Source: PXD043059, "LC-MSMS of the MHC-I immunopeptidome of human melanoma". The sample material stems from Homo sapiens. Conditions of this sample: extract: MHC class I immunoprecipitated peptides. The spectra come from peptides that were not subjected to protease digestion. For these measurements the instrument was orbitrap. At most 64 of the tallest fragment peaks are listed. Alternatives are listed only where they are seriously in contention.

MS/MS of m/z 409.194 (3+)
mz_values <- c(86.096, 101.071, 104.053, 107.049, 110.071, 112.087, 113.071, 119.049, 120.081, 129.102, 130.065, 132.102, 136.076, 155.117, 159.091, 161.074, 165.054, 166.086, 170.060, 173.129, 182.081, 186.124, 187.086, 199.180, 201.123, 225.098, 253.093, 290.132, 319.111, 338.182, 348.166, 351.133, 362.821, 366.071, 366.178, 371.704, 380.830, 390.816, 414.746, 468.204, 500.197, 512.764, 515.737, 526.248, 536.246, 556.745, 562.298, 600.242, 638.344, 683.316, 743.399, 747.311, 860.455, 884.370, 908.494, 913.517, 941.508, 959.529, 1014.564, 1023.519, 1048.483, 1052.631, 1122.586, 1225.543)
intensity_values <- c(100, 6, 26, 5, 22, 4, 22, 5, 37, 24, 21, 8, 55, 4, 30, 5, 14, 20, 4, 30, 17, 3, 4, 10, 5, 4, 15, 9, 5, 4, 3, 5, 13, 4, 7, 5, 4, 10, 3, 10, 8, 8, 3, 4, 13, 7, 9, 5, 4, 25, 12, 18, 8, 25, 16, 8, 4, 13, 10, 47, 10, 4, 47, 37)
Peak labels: imm L/I = 86.10, imm M = 104.05, imm H = 110.07, imm R-17 = 112.09, imm F = 120.08, imm Y = 136.08, y1 = 182.08, a2 = 199.18, y2 = 338.18, internal LDH = 366.18, y7-64(2+) = 468.20, y7(2+) = 500.20, y4-64 = 536.25, y8(2+) = 556.75, y4 = 600.24, y5-64 = 683.32, y5 = 747.31, y6 = 884.37, y8-64 = 1048.48
Match: LLDHFM[+15.9949]DRY, firm, 99%
Mods: oxidation on M6; Molecular formula: C55H80N14O16S; Source protein: Cyclin-J-like protein (CCNJL, Q8IV13); Position in protein: 66-74; Residues whose order the peaks leave open: M6-D7